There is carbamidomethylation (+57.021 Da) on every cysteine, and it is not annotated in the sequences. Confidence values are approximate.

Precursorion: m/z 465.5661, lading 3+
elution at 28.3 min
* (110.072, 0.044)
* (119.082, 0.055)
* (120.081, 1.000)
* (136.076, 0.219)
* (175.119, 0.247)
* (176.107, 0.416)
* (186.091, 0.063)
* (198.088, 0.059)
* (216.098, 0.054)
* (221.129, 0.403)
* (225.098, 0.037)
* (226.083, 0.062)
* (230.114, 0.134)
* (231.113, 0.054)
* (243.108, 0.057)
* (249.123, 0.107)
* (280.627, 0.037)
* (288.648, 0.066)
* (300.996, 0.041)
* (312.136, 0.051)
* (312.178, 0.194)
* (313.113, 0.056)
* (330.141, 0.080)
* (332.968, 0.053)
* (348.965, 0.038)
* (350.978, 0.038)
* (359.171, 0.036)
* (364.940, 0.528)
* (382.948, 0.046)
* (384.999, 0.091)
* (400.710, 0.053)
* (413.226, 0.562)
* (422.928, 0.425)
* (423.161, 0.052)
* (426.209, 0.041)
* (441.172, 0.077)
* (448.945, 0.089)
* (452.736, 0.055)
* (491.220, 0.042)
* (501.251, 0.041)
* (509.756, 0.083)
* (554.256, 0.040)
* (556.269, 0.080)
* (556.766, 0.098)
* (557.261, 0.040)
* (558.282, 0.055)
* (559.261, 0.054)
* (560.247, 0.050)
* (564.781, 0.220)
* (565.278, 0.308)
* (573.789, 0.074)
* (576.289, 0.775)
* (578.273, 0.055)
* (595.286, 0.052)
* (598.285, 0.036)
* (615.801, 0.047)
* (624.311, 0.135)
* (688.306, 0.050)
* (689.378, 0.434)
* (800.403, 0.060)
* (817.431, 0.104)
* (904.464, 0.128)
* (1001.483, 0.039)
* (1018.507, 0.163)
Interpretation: FTQNSQLYTHR
Confidence in the match: 99%
Formula: C61H91N19O19; Theoretical neutral mass: 1393.6739 Da; Intensity explained: 70%; Protein: Zinc finger protein 225 (ZNF225, Q9UK10); Neutral mass: 1393.676 Da
Assigned peaks: 120.081 immonium F; 576.289 y4; 413.226 y3; 689.378 y5; 221.129 a2; 565.278 y9-NH3²⁺; 175.119 y1; 564.781 y9-H2O²⁺; 136.076 immonium Y; 312.178 y2; 1018.507 y8; 624.311 y10²⁺; 230.114 internal TQ; 904.464 y7; 249.123 b2; 817.431 y6; 509.756 y8²⁺; 330.141 internal QNS; 573.789 y9²⁺; 288.648 y4²⁺; 800.403 y6-NH3; 198.088 internal SQ-H2O; 243.108 internal QN; 452.736 y7²⁺; 558.282 y4-H2O; 216.098 internal SQ; 231.113 b2-H2O; 559.261 y4-NH3; 400.710 y6-NH3²⁺; 688.306 b6-H2O; 560.247 b5-H2O; 615.801 y10-NH3²⁺; 110.072 immonium H; 491.220 b4; 1001.483 y8-NH3; 359.171 b3-H2O

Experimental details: Sample: Homo sapiens. Digestion protease: trypsin. These are HCD spectra.